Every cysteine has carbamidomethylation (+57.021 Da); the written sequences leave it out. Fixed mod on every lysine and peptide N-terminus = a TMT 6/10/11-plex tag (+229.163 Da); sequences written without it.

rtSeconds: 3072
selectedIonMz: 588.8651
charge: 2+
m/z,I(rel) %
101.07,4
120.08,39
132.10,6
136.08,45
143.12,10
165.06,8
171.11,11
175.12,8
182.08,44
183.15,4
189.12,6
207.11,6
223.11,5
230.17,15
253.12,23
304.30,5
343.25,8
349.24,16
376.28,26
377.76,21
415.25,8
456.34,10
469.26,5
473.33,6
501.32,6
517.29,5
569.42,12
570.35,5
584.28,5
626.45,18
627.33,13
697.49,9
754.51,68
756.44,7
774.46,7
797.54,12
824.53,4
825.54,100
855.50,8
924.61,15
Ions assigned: [(182.08, "y1 +Y"), (253.12, "y2 +A"), (343.25, "b1 +L"), (456.34, "b2 +L"), (569.42, "b3 +L"), (626.45, "b4 +G"), (697.49, "b5 +A"), (754.51, "b6 +G"), (825.54, "b7 +A"), (924.61, "b8 +V"), (797.54, "a7"), (143.12, "int LG-CO"), (171.11, "int LG"), (136.08, "Imm-Y"), (230.17, "cleaved tag")]
Assignment: LLLGAGAVAY (0.99)
PTMs: only the fixed ones | Error: +3.4 ppm | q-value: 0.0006 | Source protein: Prohibitin-2 (Phb2, Q5XIH7) | Residues: 25-34 | Precursor neutral mass: 1175.716 Da | Cleavage: one end was not made by the enzyme

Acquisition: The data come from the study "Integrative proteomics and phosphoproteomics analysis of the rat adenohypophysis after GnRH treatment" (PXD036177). Sample: Rattus norvegicus. Experimental condition: material: adenohypophysis; multiplexed conditions: negative control and GnRH (gonadorelin) treated. Cleaved with trypsin. Instrument and fragmentation method: Q Exactive HF, HCD.